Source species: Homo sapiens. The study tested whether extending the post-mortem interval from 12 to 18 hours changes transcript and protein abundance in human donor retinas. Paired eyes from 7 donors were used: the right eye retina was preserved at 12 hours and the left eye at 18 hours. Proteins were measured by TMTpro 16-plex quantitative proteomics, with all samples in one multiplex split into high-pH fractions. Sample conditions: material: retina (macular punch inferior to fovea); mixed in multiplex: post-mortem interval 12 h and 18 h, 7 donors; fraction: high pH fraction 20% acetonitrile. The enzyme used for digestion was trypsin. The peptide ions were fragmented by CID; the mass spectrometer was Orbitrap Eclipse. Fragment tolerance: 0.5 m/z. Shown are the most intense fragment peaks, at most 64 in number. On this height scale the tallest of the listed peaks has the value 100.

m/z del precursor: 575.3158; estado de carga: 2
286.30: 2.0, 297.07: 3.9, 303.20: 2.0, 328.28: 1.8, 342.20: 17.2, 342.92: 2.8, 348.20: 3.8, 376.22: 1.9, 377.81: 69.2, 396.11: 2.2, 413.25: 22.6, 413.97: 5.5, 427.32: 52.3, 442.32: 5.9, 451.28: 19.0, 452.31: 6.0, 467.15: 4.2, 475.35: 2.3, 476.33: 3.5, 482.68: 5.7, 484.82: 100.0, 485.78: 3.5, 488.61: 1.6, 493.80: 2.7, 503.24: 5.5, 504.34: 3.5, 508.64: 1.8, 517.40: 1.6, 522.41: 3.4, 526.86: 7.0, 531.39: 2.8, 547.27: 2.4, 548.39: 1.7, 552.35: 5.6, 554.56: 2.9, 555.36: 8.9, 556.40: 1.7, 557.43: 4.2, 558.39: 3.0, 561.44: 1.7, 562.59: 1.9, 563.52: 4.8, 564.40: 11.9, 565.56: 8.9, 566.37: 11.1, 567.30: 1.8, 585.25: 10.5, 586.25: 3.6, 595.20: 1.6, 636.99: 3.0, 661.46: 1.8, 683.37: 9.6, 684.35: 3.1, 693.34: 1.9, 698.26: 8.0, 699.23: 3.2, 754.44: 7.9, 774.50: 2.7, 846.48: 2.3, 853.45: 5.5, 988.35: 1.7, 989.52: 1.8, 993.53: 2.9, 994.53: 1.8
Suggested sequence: [+304.2071]-HLQAVDY
Probability: 99%
Molecular formula: C46[13C]7H81N11[15N]2O15
Calculated monoisotopic mass: 1148.6151 Da
Precursor error: +1.7 ppm
Explained intensity: 56%
Bond coverage: 6 of 6
Protein: Synaptic vesicle glycoprotein 2A (SV2A, Q7L0J3)
Location: 474-480
Organism: Homo sapiens
Measured neutral mass: 1148.617 Da
Peptide ends: one end was not made by the enzyme
Stretches of unproven order: none
Identified fragments: 297.07 (y2), 377.81 (b4++), 396.11 (y3), 427.32 (b5++), 442.32 (b1), 467.15 (y4), 484.82 (b6++), 555.36 (b2), 556.40 (b2 13C), 566.37 (precursor-H2O++), 683.37 (b3), 684.35 (b3 13C), 754.44 (b4), 853.45 (b5)